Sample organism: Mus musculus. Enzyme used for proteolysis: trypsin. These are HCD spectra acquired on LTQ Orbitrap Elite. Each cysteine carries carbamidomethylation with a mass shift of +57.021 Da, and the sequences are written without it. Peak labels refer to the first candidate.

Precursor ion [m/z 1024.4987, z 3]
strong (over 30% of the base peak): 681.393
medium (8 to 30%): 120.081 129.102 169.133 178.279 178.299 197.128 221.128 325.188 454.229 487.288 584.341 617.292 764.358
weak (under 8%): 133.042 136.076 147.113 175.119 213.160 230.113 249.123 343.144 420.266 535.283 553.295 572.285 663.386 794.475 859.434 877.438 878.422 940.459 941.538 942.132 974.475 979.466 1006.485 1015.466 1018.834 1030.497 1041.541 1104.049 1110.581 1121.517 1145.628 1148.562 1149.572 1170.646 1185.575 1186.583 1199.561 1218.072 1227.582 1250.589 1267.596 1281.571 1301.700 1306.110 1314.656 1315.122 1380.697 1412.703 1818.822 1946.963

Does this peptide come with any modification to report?
No reportable modification.

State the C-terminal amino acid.
Lysine, written K.

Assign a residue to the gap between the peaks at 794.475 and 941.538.
The residue matching the gap of 147.063 is phenylalanine (F), residue mass 147.068.

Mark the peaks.
147.113: y_1 +K, 487.288: y_4 +PKD, 584.341: y_5 +P, 681.393: y_6 +P, 794.475: y_7 +I, 941.538: y_8 +F, 1170.646: y_10 +TQ, 1301.700: y_11 +M, 1946.963: y_16, 1030.497: y_17(2+) +L, 1104.049: y_18(2+) +F, 1185.575: y_19(2+) +Y, 249.123: b_2 +TF, 129.102: y_1-18, 663.386: y_6-18, 1412.703: y_12-17, 221.128: a_2, 1018.834: precursor-17(3+), 169.133: int(PV-28), 197.128: int(PV), 230.113: int(TQ), 325.188: int(PVQ), 454.229: int(PVQE), 535.283: int(PPPKD), 617.292: int(PVQEY), 764.358: int(PVQEYF), 120.081: immonium F, 133.042: immonium C(cam), 136.076: immonium Y

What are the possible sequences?
TFPVQEYFLEDCIQMTQFIPPPKDK
Confidence: very strong, 99%

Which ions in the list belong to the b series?
b2.

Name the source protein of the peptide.
ATP-dependent RNA helicase A (Dhx9, O70133), residues 569 to 593.

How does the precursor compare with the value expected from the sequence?
The deviation from the calculated m/z of 1024.5013 is -2.5 ppm.